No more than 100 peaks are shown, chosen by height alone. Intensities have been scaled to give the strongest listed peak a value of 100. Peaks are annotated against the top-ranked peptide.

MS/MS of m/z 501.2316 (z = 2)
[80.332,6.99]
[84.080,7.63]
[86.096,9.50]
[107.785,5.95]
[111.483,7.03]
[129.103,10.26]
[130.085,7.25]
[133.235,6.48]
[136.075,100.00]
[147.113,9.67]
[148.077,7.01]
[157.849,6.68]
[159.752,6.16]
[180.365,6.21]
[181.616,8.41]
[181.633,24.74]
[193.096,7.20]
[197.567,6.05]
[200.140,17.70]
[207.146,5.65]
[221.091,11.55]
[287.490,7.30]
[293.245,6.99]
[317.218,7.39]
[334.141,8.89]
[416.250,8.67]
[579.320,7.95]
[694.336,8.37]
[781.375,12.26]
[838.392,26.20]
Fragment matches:
imm K-NH3	84.080
y1-H2O	129.103
y1-NH3	130.085
imm Y	136.075
y1	147.113
a2	193.096
b2	221.091
y3	317.218
internal-FDA	334.141
y5	579.320
y6	694.336
y7	781.375
y8	838.392
Sequence: YGSDFDAVK
ID confidence: 99%
Other possibilities: none
Chemical formula: C45H64N10O16 | Theoretical neutral mass: 1000.4502 Da | Cleavages seen: 6 of 8 | Measured neutral mass: 1000.449 Da | Residues the ladder does not order: F5-D6, A7-V8

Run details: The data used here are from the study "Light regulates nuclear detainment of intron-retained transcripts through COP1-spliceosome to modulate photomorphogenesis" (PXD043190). The biological source of the sample is Arabidopsis thaliana. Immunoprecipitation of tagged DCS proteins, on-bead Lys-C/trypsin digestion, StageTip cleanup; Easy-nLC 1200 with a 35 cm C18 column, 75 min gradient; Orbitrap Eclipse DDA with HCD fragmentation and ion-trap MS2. Experimental condition: genotype: DCS1 overexpression (YFP tag); treatment: immunoprecipitation bait DCS1 (YFP tag). The enzyme used for digestion was trypsin. For these spectra the fragmentation method was HCD.